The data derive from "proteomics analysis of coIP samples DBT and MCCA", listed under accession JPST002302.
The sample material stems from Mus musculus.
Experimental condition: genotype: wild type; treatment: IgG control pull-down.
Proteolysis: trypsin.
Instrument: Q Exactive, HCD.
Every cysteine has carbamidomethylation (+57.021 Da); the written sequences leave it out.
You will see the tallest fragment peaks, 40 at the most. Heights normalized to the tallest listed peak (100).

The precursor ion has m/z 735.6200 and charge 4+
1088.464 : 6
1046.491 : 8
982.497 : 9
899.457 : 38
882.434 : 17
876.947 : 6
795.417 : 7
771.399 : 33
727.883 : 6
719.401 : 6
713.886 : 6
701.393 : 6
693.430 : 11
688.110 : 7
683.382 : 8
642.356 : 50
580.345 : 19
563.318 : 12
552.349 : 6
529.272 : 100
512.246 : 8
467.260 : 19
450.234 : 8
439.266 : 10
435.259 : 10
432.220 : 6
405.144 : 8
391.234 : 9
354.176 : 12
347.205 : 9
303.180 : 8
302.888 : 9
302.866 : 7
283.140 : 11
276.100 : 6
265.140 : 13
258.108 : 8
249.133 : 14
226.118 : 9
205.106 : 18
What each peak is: y3 +QER = 432.220, y4 +P = 529.272, y4++ = 265.140, y5 +L = 642.356, y6 +E = 771.399, y7 +Q = 899.457, y7++ = 450.234, y8 +M[Oxidation] = 1046.491, b5 = 467.260, b6 +L = 580.345, b7 +L = 693.430, b14++ = 727.883, y4-NH3 = 512.246, y7-NH3 = 882.434, y8-CH4SO = 982.497, b6-NH3 = 563.318, a5 = 439.266, a6 = 552.349, int(PQ) = 226.118, int(QE) = 258.108, int(M[Oxidation]Q) = 276.100, int(PAN) = 283.140, int(PANA) = 354.176, int(M[Oxidation]QE) = 405.144
Possible peptides:
1. LPANALLGEENKGFYYLM[Oxidation]QELPQER	90%
Mass error: -0.9 ppm
Intensity explained: 76%
Bonds covered: 10 of 24
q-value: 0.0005
Protein's organism: Mus musculus
Residues the ladder does not order: L1-A5, G8-F14, Y15-L17, Q23-R25